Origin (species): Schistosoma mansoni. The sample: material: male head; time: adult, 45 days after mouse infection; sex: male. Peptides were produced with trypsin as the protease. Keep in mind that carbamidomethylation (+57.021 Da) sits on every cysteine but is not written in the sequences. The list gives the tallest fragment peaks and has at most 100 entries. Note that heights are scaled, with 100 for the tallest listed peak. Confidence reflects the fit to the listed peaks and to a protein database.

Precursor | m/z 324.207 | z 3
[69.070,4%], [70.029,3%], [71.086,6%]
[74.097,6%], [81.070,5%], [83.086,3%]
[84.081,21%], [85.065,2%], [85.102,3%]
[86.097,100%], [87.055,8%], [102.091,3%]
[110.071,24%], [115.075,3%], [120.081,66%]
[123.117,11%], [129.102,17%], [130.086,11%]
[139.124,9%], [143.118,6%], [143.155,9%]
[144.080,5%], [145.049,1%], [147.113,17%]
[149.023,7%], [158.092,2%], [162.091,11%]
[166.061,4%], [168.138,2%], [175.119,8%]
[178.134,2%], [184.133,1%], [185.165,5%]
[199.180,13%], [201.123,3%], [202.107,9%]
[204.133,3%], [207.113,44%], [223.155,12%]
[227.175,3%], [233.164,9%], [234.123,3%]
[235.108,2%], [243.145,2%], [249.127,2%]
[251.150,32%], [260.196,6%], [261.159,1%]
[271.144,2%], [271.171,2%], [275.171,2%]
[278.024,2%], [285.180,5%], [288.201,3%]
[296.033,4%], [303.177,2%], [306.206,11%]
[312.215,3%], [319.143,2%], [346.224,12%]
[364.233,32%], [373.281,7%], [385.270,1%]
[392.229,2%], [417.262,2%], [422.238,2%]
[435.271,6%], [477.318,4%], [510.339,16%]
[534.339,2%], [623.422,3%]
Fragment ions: 84.081 [Imm-K-NH3]; 86.097 [Imm-L/I]; 110.071 [Imm-H]; 120.081 [Imm-F]; 129.102 [y(1)-H2O]; 130.086 [y(1)-NH3]; 147.113 [y(1)]; 199.180 [int. LL-CO]; 207.113 [a(2)]; 223.155 [int. LH-CO]; 227.175 [int. LL]; 233.164 [int. FL-CO]; 235.108 [b(2)]; 251.150 [int. LH]; 260.196 [y(2)]; 261.159 [int. FL]; 312.215 [y(5)²⁺]; 364.233 [int. LLH]; 373.281 [y(3)]; 477.318 [int. LLHL]; 510.339 [y(4)]; 623.422 [y(5)]
Assignment: SFLLHLLK 0.90
Molecular formula: C48H79N11O10 | Explained intensity: 68% | Species: Schistosoma mansoni | Measured neutral mass: 969.599 Da | Order taken from the database: S1-F2